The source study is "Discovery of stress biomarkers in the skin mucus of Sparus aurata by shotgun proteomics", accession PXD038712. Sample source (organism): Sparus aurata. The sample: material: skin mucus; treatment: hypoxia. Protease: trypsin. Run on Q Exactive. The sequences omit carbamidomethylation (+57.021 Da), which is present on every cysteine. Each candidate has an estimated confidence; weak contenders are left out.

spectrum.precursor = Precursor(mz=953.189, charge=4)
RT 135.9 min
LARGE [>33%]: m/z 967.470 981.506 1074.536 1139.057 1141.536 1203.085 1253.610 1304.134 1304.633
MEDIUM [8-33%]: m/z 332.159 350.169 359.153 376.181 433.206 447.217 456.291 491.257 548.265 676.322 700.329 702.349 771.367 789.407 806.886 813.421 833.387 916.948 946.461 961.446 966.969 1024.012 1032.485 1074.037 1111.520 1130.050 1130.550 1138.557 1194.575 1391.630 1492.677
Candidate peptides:
1. ELGLSEDNPGVYNGSWGGSGEVITSYCPANNEPIAR, tentative
Annotated peaks:
mz,ion
456.291,y4
491.257,y9^2
813.421,y7
981.506,y9
1111.520,b11
1141.536,y10
1391.630,y12
1492.677,y13
Looks chimeric with: TFTTQETITNAESARDWLLQTANDK (3+), giving b3 350.169, y3 376.181, y4 447.217, y5 548.265, y6 676.322, y7 789.407